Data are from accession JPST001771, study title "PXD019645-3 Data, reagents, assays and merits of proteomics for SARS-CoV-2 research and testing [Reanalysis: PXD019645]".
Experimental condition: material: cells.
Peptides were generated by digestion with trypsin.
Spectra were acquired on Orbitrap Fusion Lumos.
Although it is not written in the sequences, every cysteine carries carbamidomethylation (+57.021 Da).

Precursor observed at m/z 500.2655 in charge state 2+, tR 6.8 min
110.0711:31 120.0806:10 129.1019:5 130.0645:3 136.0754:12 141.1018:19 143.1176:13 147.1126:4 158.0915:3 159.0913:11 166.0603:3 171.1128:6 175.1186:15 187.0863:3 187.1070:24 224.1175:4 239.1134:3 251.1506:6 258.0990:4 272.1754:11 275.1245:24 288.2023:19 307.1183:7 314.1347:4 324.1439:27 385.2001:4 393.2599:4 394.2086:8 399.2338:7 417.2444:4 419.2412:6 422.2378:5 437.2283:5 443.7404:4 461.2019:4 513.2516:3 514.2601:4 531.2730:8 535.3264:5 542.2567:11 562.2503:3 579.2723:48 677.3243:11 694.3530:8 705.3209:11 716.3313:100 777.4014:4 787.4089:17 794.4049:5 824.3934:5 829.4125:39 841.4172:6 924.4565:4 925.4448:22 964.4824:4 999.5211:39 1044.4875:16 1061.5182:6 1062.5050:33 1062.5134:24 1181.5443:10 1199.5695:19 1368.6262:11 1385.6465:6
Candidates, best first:
  GLLHCMIR (near certain, 99%)
Modifications: only the fixed ones
Theoretical neutral mass: 998.5154 Da
Error: +1.1 ppm
Explained intensity: 40%
Bond coverage: 6 of 7
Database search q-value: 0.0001
Observed mass: 998.516 Da
Residues whose order the peaks leave open: G1-L2
Assignments: 110.0711 imm. H; 143.1176 a2; 158.0915 y1-NH3; 171.1128 b2; 175.1186 y1; 288.2023 y2; 419.2412 y3; 562.2503 y4-NH3; 579.2723 y4; 716.3313 y5; 829.4125 y6; 999.5211 precursor